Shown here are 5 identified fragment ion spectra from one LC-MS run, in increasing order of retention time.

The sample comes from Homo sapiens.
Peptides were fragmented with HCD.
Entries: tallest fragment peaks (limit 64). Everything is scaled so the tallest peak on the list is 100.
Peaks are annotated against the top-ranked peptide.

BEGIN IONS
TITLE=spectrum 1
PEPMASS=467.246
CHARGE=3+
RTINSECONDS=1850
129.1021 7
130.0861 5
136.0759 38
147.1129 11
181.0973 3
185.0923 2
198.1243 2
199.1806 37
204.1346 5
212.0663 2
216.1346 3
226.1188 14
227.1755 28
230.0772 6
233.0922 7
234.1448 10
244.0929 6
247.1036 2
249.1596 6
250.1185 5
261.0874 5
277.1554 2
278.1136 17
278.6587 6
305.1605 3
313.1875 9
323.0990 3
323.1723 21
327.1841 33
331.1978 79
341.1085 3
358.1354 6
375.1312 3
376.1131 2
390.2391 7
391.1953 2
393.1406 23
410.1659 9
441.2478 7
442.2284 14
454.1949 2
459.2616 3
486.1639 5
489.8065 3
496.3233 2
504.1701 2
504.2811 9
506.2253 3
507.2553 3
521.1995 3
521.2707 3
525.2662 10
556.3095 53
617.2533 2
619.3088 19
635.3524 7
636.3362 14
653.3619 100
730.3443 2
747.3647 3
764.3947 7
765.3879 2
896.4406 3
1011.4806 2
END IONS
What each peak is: 147.1129 [y1], 234.1448 [y2], 331.1978 [y3], 556.3095 [y5], 278.6587 [y5²⁺], 653.3619 [y6], 327.1841 [y6²⁺], 896.4406 [y8], 227.1755 [b2], 390.2391 [b3], 504.2811 [b4], 619.3088 [b5], 747.3647 [b6], 129.1021 [y1-H2O], 130.0861 [y1-NH3], 216.1346 [y2-H2O], 313.1875 [y3-H2O], 441.2478 [y4-H2O], 442.2284 [y4-NH3], 635.3524 [y6-H2O], 636.3362 [y6-NH3], 764.3947 [y7-NH3], 730.3443 [b6-NH3], 199.1806 [a2], 185.0923 [internal PS], 198.1243 [internal QP-CO], 226.1188 [internal QP], 230.0772 [internal ND], 244.0929 [internal DQ], 249.1596 [internal LY-CO], 250.1185 [internal YN-CO], 277.1554 [internal LY], 278.1136 [internal YN], 323.1723 [internal QPP], 358.1354 [internal NDQ], 391.1953 [internal LYN], 393.1406 [internal YND], 506.2253 [internal LYND], 507.2553 [internal PPQPS], 521.1995 [internal YNDQ], 136.0759 [imm. Y]
Proposed peptides:
#1 LLYNDQPPQPSK, probability 0.99

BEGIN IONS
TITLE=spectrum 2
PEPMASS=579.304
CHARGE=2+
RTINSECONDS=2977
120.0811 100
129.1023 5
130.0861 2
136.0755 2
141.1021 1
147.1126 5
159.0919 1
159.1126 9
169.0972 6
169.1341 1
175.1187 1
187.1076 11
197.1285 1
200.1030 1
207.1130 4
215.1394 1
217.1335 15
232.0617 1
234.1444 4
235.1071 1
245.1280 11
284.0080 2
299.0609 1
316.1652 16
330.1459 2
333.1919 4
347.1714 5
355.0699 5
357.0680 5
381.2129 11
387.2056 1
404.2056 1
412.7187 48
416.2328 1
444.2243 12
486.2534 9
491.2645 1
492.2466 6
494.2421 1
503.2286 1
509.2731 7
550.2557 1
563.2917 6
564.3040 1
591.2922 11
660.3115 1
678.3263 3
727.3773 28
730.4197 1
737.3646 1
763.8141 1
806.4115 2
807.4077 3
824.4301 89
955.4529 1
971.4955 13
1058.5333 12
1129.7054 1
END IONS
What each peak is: 147.1126 [y1], 234.1444 [y2], 381.2129 [y3], 509.2731 [y4], 727.3773 [y6], 824.4301 [y7], 412.7187 [y7²⁺], 971.4955 [y8], 486.2534 [y8²⁺], 1058.5333 [y9], 187.1076 [b2], 129.1023 [y1-H2O], 130.0861 [y1-NH3], 491.2645 [y4-H2O], 492.2466 [y4-NH3], 806.4115 [y7-H2O], 807.4077 [y7-NH3], 404.2056 [y7-NH3²⁺], 169.0972 [b2-H2O], 316.1652 [b3-H2O], 159.1126 [a2], 200.1030 [internal AQ], 207.1130 [internal SF-CO], 217.1335 [internal FP-CO], 235.1071 [internal SF], 245.1280 [internal FP], 347.1714 [internal FAQ], 444.2243 [internal PFAQ], 494.2421 [internal FAQF], 591.2922 [internal PFAQF], 678.3263 [internal PFAQFS], 120.0811 [imm. F]
Proposed peptides:
#1 VSFPFAQFSK, probability 0.99

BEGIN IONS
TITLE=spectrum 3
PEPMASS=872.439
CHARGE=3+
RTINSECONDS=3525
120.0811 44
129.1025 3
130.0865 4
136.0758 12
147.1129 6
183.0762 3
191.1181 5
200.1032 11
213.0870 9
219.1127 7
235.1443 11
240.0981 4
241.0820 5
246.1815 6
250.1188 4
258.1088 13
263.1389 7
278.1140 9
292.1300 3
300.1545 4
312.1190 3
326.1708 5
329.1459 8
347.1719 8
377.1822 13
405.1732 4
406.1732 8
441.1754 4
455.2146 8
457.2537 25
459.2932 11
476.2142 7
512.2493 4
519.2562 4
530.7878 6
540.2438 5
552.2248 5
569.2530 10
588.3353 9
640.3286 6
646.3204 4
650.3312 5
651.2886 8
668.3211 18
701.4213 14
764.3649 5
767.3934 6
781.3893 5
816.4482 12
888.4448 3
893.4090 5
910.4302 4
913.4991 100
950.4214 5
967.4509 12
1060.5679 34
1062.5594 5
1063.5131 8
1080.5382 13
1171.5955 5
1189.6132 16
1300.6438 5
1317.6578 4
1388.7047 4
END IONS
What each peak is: 147.1129 [y1], 246.1815 [y2], 459.2932 [y4], 588.3353 [y5], 701.4213 [y6], 816.4482 [y7], 913.4991 [y8], 457.2537 [y8²⁺], 1060.5679 [y9], 530.7878 [y9²⁺], 1189.6132 [y10], 1317.6578 [y11], 1388.7047 [y12], 263.1389 [b2], 377.1822 [b3], 540.2438 [b4], 781.3893 [b6], 910.4302 [b7], 967.4509 [b8], 1080.5382 [b9], 129.1025 [y1-H2O], 130.0865 [y1-NH3], 1171.5955 [y10-H2O], 1300.6438 [y11-NH3], 650.3312 [y11-H2O²⁺], 764.3649 [b6-NH3], 893.4090 [b7-NH3], 950.4214 [b8-NH3], 1063.5131 [b9-NH3], 235.1443 [a2], 512.2493 [a4], 191.1181 [internal FA-CO], 200.1032 [internal AQ], 213.0870 [internal PD], 219.1127 [internal FA], 240.0981 [internal QE-H2O], 250.1188 [internal YN-CO], 258.1088 [internal QE], 278.1140 [internal YN], 292.1300 [internal YQ], 300.1545 [internal LEG], 326.1708 [internal PDL], 329.1459 [internal AQE], 347.1719 [internal FAQ], 406.1732 [internal NYQ], 441.1754 [internal YNY], 455.2146 [internal PDLE], 476.2142 [internal FAQE], 519.2562 [internal NYQL], 569.2530 [internal PDLEN], 668.3211 [internal PDLENV], 120.0811 [imm. F], 136.0758 [imm. Y]
Proposed peptides:
#1 VYNYQLEGIFAQEFPDLENVVK, probability 0.99

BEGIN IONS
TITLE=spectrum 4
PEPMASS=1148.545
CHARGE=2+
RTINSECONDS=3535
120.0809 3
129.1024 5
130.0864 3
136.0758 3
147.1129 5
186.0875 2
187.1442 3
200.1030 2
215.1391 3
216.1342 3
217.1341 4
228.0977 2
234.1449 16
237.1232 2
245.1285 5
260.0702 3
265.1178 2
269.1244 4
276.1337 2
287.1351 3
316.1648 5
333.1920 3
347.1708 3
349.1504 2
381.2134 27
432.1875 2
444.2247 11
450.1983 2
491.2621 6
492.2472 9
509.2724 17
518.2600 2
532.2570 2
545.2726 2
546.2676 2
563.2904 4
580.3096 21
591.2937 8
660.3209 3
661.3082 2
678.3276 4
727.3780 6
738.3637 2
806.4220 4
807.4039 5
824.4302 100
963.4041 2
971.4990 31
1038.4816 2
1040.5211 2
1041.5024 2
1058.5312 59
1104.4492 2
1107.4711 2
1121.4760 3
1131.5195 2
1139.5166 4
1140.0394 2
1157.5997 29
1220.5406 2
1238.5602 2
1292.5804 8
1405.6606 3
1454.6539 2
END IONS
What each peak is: 147.1129 [y1], 234.1449 [y2], 381.2134 [y3], 509.2724 [y4], 580.3096 [y5], 727.3780 [y6], 824.4302 [y7], 971.4990 [y8], 1058.5312 [y9], 1157.5997 [y10], 1238.5602 [b10], 129.1024 [y1-H2O], 130.0864 [y1-NH3], 216.1342 [y2-H2O], 491.2621 [y4-H2O], 492.2472 [y4-NH3], 806.4220 [y7-H2O], 807.4039 [y7-NH3], 1040.5211 [y9-H2O], 1041.5024 [y9-NH3], 1121.4760 [b9-H2O], 1220.5406 [b10-H2O], 1454.6539 [b12-H2O], 1140.0394 [parent-NH3²⁺], 186.0875 [internal GQ], 187.1442 [internal TL-CO], 200.1030 [internal AQ], 215.1391 [internal TL], 217.1341 [internal FP-CO], 237.1232 [internal TY-CO], 245.1285 [internal FP], 265.1178 [internal TY], 269.1244 [internal GQT-H2O], 276.1337 [internal QF], 287.1351 [internal GQT], 316.1648 [internal PFA], 347.1708 [internal FAQ], 349.1504 [internal YGQ], 444.2247 [internal PFAQ], 450.1983 [internal TYGQ], 591.2937 [internal PFAQF], 678.3276 [internal PFAQFS], 120.0809 [imm. F], 136.0758 [imm. Y]
Proposed peptides:
#1 [+42.0106]-C[+57.0215]TYGQTLLC[+57.0215]VSFPFAQFSK, probability 0.98

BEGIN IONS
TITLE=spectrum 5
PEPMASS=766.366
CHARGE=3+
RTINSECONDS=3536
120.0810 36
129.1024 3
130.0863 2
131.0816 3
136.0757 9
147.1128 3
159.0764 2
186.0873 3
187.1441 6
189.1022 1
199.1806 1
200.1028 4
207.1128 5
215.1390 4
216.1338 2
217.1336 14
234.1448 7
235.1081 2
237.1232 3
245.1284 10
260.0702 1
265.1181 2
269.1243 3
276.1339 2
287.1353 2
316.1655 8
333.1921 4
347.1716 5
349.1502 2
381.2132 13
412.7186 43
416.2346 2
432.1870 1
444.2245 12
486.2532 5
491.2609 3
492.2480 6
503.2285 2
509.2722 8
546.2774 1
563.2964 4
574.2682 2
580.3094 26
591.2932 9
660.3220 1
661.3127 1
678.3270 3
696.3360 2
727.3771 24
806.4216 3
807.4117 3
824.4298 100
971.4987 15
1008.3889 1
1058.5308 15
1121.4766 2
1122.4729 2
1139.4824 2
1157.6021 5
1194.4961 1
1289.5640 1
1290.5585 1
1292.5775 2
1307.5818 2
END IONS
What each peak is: 147.1128 [y1], 234.1448 [y2], 381.2132 [y3], 509.2722 [y4], 580.3094 [y5], 727.3771 [y6], 824.4298 [y7], 412.7186 [y7²⁺], 971.4987 [y8], 486.2532 [y8²⁺], 1058.5308 [y9], 1157.6021 [y10], 129.1024 [y1-H2O], 130.0863 [y1-NH3], 216.1338 [y2-H2O], 491.2609 [y4-H2O], 492.2480 [y4-NH3], 806.4216 [y7-H2O], 1122.4729 [b9-H2O], 186.0873 [internal GQ], 187.1441 [internal TL-CO], 200.1028 [internal AQ], 207.1128 [internal SF-CO], 215.1390 [internal TL], 217.1336 [internal FP-CO], 235.1081 [internal SF], 237.1232 [internal TY-CO], 245.1284 [internal FP], 265.1181 [internal TY], 269.1243 [internal GQT-H2O], 276.1339 [internal QF], 287.1353 [internal GQT], 316.1655 [internal PFA], 347.1716 [internal FAQ], 349.1502 [internal YGQ], 444.2245 [internal PFAQ], 591.2932 [internal PFAQF], 678.3270 [internal PFAQFS], 120.0810 [imm. F], 136.0757 [imm. Y]
Proposed peptides:
#1 [+43.0058]-C[+57.0215]TYGQTLLC[+57.0215]VSFPFAQFSK, probability 0.99